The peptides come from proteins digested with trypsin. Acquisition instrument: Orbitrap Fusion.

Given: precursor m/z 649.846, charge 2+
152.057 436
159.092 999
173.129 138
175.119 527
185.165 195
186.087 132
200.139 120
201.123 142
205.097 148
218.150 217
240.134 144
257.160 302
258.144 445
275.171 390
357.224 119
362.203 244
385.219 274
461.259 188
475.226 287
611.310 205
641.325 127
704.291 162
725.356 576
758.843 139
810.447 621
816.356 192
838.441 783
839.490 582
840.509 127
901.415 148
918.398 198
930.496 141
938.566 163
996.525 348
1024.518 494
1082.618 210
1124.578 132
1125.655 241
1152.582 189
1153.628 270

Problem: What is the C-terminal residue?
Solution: Lysine (K)

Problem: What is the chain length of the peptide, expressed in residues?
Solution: 10 residues long.

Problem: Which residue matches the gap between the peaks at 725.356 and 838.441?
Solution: Subtraction gives 113.085, which matches the residue mass of leucine or isoleucine (L/I) (113.084).

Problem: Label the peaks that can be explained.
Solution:
  159.092 W immonium
  257.160 y2-18
  258.144 y2-17
  275.171 y2
  357.224 a3
  385.219 b3
  611.310 b5
  725.356 b6
  810.447 a7
  838.441 b7
  996.525 a8
  1024.518 b8
  1124.578 y9-18
  1152.582 b9

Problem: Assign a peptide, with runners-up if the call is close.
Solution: REVPENLWQK
Probability correct: 99%
Alternatives: -

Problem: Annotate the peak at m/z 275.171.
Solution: Ion y2 is the peak at m/z 275.171: the last 2 residues (QK), charge 1+.

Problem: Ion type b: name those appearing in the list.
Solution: b3, b5, b6, b7, b8 and b9.

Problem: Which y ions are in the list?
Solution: y2.